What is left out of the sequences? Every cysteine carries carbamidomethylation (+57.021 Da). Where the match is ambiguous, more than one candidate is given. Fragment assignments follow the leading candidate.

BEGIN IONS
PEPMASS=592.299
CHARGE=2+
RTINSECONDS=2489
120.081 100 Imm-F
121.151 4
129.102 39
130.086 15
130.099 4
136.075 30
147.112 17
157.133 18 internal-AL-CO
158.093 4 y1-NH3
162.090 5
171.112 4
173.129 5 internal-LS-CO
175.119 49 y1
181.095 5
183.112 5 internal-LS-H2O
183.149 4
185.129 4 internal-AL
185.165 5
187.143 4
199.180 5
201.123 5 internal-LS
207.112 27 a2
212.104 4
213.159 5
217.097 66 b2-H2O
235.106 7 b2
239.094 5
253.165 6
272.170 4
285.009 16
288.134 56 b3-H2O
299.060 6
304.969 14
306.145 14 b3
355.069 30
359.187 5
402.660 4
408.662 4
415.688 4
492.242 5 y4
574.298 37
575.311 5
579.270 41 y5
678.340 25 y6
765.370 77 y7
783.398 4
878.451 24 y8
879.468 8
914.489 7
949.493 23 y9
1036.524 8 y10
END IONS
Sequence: FSALSVSSTER [0.99]
Chemical formula: C50H82N14O19
Bonds covered: 8 of 10
Protein match: Scm polycomb group protein like 2 (Scml2, B1AVB3)
Protein's organism: Mus musculus
Precursor neutral mass: 1182.583 Da
Cleavage: one end was not made by the enzyme

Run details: The sample comes from Mus musculus. Conditions of this sample: material: male germ cells; fraction: fraction 3. enzyme=trypsin. Peptides were fragmented with HCD and the spectra were recorded on Q Exactive HF.